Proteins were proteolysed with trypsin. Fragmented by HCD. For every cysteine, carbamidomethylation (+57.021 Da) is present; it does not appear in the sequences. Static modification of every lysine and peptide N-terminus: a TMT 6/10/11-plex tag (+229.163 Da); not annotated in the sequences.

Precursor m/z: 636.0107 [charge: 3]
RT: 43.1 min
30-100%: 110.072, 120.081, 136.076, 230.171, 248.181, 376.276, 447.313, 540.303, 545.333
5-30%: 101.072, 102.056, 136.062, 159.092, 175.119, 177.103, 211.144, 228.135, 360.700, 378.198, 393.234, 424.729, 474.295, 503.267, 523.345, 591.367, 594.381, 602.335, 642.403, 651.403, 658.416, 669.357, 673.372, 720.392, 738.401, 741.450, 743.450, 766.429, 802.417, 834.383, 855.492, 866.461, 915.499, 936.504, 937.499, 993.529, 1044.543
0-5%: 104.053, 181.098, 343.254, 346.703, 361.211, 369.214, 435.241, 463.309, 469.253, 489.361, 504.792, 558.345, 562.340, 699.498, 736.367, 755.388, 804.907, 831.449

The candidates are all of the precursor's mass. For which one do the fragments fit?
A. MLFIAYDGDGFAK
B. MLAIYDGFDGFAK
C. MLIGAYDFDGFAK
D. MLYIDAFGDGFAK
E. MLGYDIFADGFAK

B
Series b and y, matched ions: 7 for A, 11 for B, 8 for C, 8 for D and 7 for E.

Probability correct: 0.99
Interpreted peaks: y1 = 376.276, y2 = 447.313, y3 = 594.381, y4 = 651.403, y5 = 766.429, b1 = 361.211, b2 = 474.295, b3 = 545.333, b4 = 658.416, b6 = 936.504, b7 = 993.529, M immonium = 104.053, F immonium = 120.081, Y immonium = 136.076, tag ion = 230.171